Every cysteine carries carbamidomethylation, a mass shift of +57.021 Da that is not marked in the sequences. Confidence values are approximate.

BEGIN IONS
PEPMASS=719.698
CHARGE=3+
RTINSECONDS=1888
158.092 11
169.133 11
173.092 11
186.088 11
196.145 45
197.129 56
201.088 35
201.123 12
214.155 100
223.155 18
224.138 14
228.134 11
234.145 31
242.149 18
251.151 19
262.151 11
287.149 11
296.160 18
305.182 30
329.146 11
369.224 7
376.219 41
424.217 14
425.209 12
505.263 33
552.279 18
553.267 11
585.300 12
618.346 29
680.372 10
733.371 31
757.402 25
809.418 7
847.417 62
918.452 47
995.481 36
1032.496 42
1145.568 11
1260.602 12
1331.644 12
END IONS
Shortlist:
* QIAEQKQADLNANDIEAASK [0.99]
Mods: none; Calculated monoisotopic mass: 2156.0709 Da; Bond coverage: 13 of 19; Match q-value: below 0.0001; Order not fixed by the main ion series: Q1-I2, A3-Q7, S19-K20
Fragment ions: 234.145 y2, 305.182 y3, 376.219 y4, 505.263 y5, 618.346 y6, 733.371 y7, 847.417 y8, 918.452 y9, 1032.496 y10, 1145.568 y11, 1260.602 y12, 1331.644 y13, 242.149 b2, 224.138 b2-H2O, 296.160 b3-NH3, 425.209 b4-NH3, 552.279 b5-H2O, 553.267 b5-NH3, 680.372 b6-H2O, 809.418 b7-NH3, 995.481 b9-NH3, 214.155 a2, 158.092 internal NA-CO, 173.092 internal AE-CO, 186.088 internal NA, 201.088 internal AE, 228.134 internal LN, 329.146 internal AEQ

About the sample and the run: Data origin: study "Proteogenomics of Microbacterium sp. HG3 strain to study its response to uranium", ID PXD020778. The origin of the sample is Microbacterium sp. Sample details: strain: HG3. For digestion, trypsin was used. MS used: Q Exactive HF.